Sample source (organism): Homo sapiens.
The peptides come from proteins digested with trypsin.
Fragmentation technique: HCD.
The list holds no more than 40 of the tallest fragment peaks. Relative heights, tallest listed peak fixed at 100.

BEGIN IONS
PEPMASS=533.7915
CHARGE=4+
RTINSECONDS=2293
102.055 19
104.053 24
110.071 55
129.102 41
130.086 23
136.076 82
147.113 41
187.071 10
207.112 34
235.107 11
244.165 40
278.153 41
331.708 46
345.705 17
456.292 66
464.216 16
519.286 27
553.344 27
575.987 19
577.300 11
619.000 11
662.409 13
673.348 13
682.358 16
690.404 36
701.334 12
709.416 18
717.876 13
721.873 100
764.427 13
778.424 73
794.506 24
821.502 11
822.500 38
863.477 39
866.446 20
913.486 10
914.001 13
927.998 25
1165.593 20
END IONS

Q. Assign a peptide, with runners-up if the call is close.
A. SRVLPHPNRIQAGEIGEMK (very strong, 99%)

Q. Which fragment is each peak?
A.
| m/z | ion |
|---|---|
| 721.873 | y13++ |
| 778.424 | b14++ |
| 456.292 | b4 |
| 110.071 | immonium H |
| 129.102 | y1-H2O |
| 278.153 | y2 |
| 147.113 | y1 |
| 863.477 | b16++ |
| 690.404 | b6 |
| 519.286 | b14+++ |
| 553.344 | b5 |
| 927.998 | b17++ |
| 104.053 | immonium M |
| 130.086 | y1-NH3 |
| 575.987 | b16+++ |
| 102.055 | immonium E |
| 345.705 | b6++ |
| 464.216 | y4 |
| 673.348 | y12++ |
| 662.409 | a6 |
| 577.300 | y5 |
| 619.000 | b17+++ |
| 187.071 | internal GE |